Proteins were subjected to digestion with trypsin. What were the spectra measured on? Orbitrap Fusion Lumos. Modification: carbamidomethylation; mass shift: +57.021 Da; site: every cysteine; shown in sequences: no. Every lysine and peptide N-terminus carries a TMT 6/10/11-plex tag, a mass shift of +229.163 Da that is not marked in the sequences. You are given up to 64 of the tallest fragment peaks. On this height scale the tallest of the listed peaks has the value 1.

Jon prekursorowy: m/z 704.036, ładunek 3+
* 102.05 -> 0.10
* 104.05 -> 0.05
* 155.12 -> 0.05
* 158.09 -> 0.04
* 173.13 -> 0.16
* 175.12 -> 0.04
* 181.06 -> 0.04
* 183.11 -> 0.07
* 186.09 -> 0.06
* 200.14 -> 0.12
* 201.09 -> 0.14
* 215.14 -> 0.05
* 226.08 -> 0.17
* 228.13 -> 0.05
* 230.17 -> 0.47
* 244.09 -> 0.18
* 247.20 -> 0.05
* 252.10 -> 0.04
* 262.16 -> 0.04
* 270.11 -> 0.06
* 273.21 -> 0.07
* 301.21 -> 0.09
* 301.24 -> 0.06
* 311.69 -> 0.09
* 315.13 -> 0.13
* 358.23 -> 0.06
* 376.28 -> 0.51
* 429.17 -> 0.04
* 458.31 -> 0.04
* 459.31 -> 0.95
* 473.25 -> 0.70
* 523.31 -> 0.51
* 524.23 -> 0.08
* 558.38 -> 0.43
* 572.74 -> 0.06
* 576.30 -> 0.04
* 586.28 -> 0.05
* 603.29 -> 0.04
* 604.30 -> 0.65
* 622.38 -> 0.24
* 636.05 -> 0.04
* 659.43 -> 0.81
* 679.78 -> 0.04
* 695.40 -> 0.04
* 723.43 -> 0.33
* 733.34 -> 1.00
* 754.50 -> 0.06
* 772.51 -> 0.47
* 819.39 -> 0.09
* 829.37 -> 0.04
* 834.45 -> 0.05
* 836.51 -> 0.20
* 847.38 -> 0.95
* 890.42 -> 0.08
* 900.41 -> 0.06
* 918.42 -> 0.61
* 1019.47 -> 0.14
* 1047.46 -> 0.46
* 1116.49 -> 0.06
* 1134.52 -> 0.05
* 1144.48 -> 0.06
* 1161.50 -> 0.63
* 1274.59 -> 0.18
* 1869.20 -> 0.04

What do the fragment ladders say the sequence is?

A neutral mass of 2109.086 Da follows from the precursor at m/z 704.036 with charge 3+.

y ions read from the C-terminal end; the starting point is water plus a proton (19.018):
y1 376.28: +357.26 = K(+229.16)
y2 523.31: +147.03 = M(+15.99)
y3 622.38: +99.07 = V
y4 723.43: +101.05 = T
y5 836.51: +113.08 = L/I
Last y ion to whole peptide (MH+): 1273.58 = a gap, not read here

The b ladder begins at 1.007 (a proton) and is read from the N-terminus:
b1 301.21: +300.20 = A with the terminal +229.16
b2 358.23: +57.02 = G
b3 473.25: +115.02 = D
b4 604.30: +131.05 = M
b5 733.34: +129.04 = E
b6 847.38: +114.04 = N
b7 918.42: +71.04 = A
b8 1047.46: +129.04 = E
b9 1161.50: +114.04 = N
b10 1274.59: +113.09 = L/I

The sequence assigned to this spectrum is AGDMENAENILTVM[Oxidation]K, and its computed mass is 2109.085 Da. Note that the steps do not separate L from I.

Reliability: almost certain
Peaks accounted for: immonium E = 102.05 | immonium M = 104.05 | internal NA-CO = 158.09 | internal NA = 186.09 | internal NI-CO = 200.14 | internal AE = 201.09 | internal LT = 215.14 | internal EN-H2O = 226.08 | internal NI = 228.13 | whole tag = 230.17 | internal EN = 244.09 | y2²⁺ = 262.16 | a1 = 273.21 | b1 = 301.21 | y3²⁺ = 311.69 | internal ENA = 315.13 | b2 = 358.23 | y1 = 376.28 | internal NAEN = 429.17 | y2-CH4SO = 459.31 | b3 = 473.25 | y2 = 523.31 | y3-CH4SO = 558.38 | a4 = 576.30 | b4-H2O = 586.28 | b4 = 604.30 | y3 = 622.38 | y4-CH4SO = 659.43 | y4 = 723.43 | b5 = 733.34 | y5-CH4SO = 772.51 | a6 = 819.39 | b6-H2O = 829.37 | y5 = 836.51 | b6 = 847.38 | a7 = 890.42 | b7-H2O = 900.41 | b7 = 918.42 | a8 = 1019.47 | b8 = 1047.46 | b9-NH3 = 1144.48 | b9 = 1161.50 | b10 = 1274.59